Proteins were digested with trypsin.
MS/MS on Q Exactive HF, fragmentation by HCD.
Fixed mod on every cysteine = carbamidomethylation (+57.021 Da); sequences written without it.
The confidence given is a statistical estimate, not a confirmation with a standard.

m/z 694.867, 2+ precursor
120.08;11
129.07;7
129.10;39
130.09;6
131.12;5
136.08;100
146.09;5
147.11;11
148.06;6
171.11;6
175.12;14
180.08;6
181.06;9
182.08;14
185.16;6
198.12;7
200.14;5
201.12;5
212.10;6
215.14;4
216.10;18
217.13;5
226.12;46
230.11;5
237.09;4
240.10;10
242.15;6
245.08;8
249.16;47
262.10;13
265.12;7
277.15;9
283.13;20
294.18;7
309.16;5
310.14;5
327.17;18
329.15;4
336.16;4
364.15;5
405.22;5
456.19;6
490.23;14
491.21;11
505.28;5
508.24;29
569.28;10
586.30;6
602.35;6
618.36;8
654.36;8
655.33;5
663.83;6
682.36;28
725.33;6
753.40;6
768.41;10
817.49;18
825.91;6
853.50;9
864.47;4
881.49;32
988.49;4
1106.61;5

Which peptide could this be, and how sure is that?
1. KAPGGPM(ox)LLPQTY: 0.90
2. KAP(ox)GGPMLLPQTY: 0.05

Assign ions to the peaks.
182.08 -> y1, 283.13 -> y2, 508.24 -> y4, 200.14 -> b2, 655.33 -> b7, 768.41 -> b8, 881.49 -> b9, 1106.61 -> b11, 265.12 -> y2-H2O, 490.23 -> y4-H2O, 491.21 -> y4-NH3, 817.49 -> b9-CH4SO, 864.47 -> b9-NH3, 853.50 -> a9, 212.10 -> PGG internal, 226.12 -> APG internal, 309.16 -> PGGP internal, 327.17 -> PQT internal, 456.19 -> PGGPM(ox) internal, 569.28 -> PGGPM(ox)L internal, 136.08 -> imm. Y

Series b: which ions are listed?
b2, b7, b8, b9 and b11.

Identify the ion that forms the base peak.
That peak, m/z 136.08, is imm. Y: the immonium ion of tyrosine.